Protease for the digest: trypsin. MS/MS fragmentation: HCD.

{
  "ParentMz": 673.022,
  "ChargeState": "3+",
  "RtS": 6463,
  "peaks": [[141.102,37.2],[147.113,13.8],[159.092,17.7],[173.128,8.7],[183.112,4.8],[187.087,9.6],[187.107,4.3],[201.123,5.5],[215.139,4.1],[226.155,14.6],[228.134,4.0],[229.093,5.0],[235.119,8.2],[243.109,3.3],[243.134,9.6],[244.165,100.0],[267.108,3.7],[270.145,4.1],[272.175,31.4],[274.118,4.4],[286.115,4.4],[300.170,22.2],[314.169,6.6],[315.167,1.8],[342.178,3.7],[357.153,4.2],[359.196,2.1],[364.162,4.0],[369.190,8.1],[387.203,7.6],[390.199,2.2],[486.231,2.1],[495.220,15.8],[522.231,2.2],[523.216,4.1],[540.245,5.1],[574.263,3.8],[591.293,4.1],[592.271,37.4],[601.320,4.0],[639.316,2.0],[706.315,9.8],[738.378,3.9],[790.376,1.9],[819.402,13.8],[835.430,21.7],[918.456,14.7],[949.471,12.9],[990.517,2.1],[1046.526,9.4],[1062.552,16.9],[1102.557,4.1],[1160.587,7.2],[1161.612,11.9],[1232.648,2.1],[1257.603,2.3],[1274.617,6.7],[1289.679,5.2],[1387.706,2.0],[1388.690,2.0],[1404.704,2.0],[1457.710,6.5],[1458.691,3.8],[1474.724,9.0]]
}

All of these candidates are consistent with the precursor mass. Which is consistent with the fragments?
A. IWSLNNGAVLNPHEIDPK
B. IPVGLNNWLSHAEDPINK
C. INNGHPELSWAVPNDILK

A. Looking at matched b and y ions, we get 13 for A, 1 for B and 3 for C.

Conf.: 0.99
Identified fragments: y1 at 147.11 | Imm-W at 159.09 | internal-SL-CO at 173.13 | internal-SL-H2O at 183.11 | internal-SL at 201.12 | internal-EI-CO at 215.14 | y2-H2O at 226.16 | internal-LN at 228.13 | internal-NN at 229.09 | internal-PH at 235.12 | internal-NGA at 243.11 | internal-EI at 243.13 | y2 at 244.17 | internal-HE at 267.11 | a2 at 272.18 | internal-WS at 274.12 | internal-NNG at 286.12 | b2 at 300.17 | internal-SLN at 315.17 | internal-LNN at 342.18 | internal-NNGA at 357.15 | y3 at 359.20 | internal-PHE at 364.16 | b3-H2O at 369.19 | b3 at 387.20 | internal-HEID at 495.22 | internal-PHEID at 592.27 | y5 at 601.32 | y6 at 738.38 | y7 at 835.43 | y8 at 949.47 | y9 at 1062.55 | y10 at 1161.61 | y11 at 1232.65 | y12 at 1289.68